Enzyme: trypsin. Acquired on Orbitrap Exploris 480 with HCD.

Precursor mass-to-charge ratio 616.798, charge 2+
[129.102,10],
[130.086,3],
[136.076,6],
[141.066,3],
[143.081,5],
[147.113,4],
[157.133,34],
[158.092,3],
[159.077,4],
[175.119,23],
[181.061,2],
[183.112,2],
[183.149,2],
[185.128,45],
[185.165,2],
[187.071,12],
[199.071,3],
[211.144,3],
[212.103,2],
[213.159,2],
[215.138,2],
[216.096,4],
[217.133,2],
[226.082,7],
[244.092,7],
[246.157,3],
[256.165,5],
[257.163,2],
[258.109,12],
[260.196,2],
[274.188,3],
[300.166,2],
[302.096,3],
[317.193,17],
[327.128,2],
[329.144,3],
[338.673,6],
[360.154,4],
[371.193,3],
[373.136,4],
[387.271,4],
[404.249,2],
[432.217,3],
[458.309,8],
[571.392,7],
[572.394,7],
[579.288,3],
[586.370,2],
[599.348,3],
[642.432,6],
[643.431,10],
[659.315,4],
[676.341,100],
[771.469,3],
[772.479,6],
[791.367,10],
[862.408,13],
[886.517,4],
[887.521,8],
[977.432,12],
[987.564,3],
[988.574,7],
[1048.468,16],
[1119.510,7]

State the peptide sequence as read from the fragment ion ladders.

Precursor m/z 616.798, charge 2+, neutral mass 1231.581 Da.

Stepping through the y ions from the C-terminus, beginning from water plus a proton (19.018):
y1 175.119: +156.101 = R
y2 246.157: +71.038 = A
y3 317.193: +71.036 = A
y4 432.217: +115.024 = D
y5 579.288: +147.071 = F
y6 676.341: +97.053 = P
y7 791.367: +115.026 = D
y8 862.408: +71.041 = A
y9 977.432: +115.024 = D
y10 1048.468: +71.036 = A
y11 1119.510: +71.042 = A
Gap between the last y ion and the whole peptide (MH+): 113.08 = L/I

b series, N-terminal residue first, counted from a proton (1.007):
b2 185.128: +184.121 = tentatively A + L/I, order unknown
b3 256.165: +71.037 = A
b4 371.193: +115.028 = D

The matching peptide is LAADADPFDAAR; 1231.583 Da is its calculated mass. Telling L from I takes more than these masses.

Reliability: firm
Fragment ions:
175.119 y_1
246.157 y_2
317.193 y_3
432.217 y_4
579.288 y_5
676.341 y_6
338.673 y_6²⁺
791.367 y_7
862.408 y_8
977.432 y_9
1048.468 y_10
1119.510 y_11
185.128 b_2
256.165 b_3
371.193 b_4
158.092 y_1-NH3
300.166 y_3-NH3
659.315 y_6-NH3
157.133 a_2
143.081 internal AA
159.077 internal AD-CO
187.071 internal AD
258.109 internal AAD
302.096 internal DAD
329.144 internal AADA
360.154 internal DPF
373.136 internal ADAD
Probable co-eluting peptide: ENTNEALALVR [z=2] - b_2 244.092, y_2 274.188, y_3 387.271, y_4 458.309, y_5 571.392, y_6 642.432, y_7 771.469